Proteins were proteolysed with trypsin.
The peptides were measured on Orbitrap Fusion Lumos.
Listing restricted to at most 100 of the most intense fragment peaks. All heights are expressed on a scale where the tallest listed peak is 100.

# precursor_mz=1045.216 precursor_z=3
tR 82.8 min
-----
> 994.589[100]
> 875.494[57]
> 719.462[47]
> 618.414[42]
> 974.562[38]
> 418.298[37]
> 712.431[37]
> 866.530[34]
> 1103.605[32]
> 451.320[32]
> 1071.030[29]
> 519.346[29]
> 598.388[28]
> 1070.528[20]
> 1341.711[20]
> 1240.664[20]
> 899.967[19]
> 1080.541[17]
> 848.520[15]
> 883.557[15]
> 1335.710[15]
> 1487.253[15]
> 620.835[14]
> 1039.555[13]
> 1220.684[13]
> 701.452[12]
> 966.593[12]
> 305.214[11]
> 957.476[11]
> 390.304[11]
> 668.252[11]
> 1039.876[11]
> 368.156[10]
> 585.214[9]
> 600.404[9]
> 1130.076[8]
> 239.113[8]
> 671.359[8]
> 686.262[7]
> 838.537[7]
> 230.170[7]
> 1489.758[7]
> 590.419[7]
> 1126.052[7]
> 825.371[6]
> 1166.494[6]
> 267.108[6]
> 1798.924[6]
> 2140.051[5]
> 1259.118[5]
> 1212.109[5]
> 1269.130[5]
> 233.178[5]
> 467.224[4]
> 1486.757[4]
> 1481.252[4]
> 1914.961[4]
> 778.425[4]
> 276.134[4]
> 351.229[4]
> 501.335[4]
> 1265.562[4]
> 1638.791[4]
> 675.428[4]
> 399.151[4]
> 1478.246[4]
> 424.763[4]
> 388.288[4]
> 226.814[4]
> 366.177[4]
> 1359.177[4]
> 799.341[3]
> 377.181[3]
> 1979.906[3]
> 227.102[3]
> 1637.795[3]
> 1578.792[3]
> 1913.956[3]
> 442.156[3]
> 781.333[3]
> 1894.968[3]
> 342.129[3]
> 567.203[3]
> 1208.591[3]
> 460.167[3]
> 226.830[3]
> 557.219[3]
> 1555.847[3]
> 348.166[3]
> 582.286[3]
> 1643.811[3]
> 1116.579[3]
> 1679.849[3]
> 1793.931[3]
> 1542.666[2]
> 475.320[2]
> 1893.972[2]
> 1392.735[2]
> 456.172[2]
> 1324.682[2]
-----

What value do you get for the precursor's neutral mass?
The expression (m/z − 1.00728) × 3 evaluates to 3132.626 Da.

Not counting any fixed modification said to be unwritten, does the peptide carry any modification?
Yes. The peptide carries the following: a TMTpro tag on the N-terminus, deamidation on N9 and a TMTpro tag on K22.

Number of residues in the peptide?
Number of residues: 22.

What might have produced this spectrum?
{"(+304.21)-LTVTFQPEN(+0.98)GGETITHEVYNFK(+304.21)": "confident"}

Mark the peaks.
994.589 b6, 875.494 y4, 719.462 b4, 618.414 b3, 974.562 y5, 418.298 b1, 712.431 y3, 866.530 b5, 1103.605 y6, 451.320 y1, 1071.030 y16(2+) M+1, 519.346 b2, 598.388 y2, 1070.528 y16(2+), 1341.711 y8, 1240.664 y7, 899.967 y13(2+), 1080.541 b17(2+), 848.520 b5-H2O, 1335.710 b9, 620.835 y7(2+), 1220.684 b8, 701.452 b4-H2O, 966.593 a6, 305.214 intact tag, 957.476 y14(2+), 390.304 a1, 368.156 int(THE), 585.214 int(PEN(+0.98)GGE), 600.404 b3-H2O, 1130.076 b18(2+), 239.113 int(TH), 671.359 y8(2+), 838.537 a5, 590.419 a3, 1126.052 y17-NH3(2+), 267.108 int(HE), 1798.924 y13, 2140.051 y16, 467.224 int(THEV), 1914.961 y14 M+1, 778.425 y10(2+), 276.134 int(FQ), 501.335 b2-H2O, 399.151 int(PEN(+0.98)G), 366.177 int(HEV), 377.181 int(TFQ), 227.102 int(PE), 1578.792 b12, 1913.956 y14, 1894.968 b15 M+1, 342.129 int(PEN(+0.98)), 1555.847 y10, 348.166 int(HEV-H2O), 1679.849 b13, 1893.972 b15, 1392.735 b10, 456.172 int(PEN(+0.98)GG), 1324.682 y8-NH3

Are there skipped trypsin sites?
No missed cleavages.

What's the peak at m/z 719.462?
m/z 719.462 corresponds to b4, i.e. the first 4 residues (LTVT), charge 1+.